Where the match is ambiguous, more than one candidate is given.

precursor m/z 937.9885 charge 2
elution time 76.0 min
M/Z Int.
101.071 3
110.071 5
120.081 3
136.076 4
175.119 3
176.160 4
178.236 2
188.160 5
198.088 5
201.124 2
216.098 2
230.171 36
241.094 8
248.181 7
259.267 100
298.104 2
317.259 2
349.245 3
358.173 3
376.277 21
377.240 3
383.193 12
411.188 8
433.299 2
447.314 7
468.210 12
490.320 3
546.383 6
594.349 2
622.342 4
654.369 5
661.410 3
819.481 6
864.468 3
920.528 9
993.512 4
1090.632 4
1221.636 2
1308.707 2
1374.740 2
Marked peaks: 376.277 y1 +K(tmt); 654.369 y3 +YD; 377.240 b1 +(tmt)-F; 622.342 b4 +TGS; 864.468 b6 +IE; 993.512 b7 +E; 349.245 a1; 594.349 a4; 120.081 immonium F; 136.076 immonium Y; 230.171 whole tag
Best hit: (tmt)-FTGSIEEIDYDK(tmt), probability 0.99
Chemical formula: C79[13C]8H133N15[15N]2O28
Monoisotopic mass: 1873.9715 Da
Cleavages seen: 6 of 11
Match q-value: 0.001
Protein match: Transcription termination/antitermination protein NusG (nusG, Q06795)
Residues: 140-151
Protein's organism: Bacillus subtilis
Observed mass: 1873.962 Da
Termini: one end was not made by the enzyme
Order not shown by the fragments: T2-S4, I5-E6, I8-D9, Y10-D11

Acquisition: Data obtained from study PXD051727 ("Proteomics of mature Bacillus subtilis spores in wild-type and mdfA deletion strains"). Source organism: Bacillus subtilis PY79. Experimental condition: strain: PY79; material: mature spores; extract: high pH reversed-phase peptide fraction; fraction: 3. Proteins were cut into peptides with trypsin. The instrument used was Orbitrap Fusion.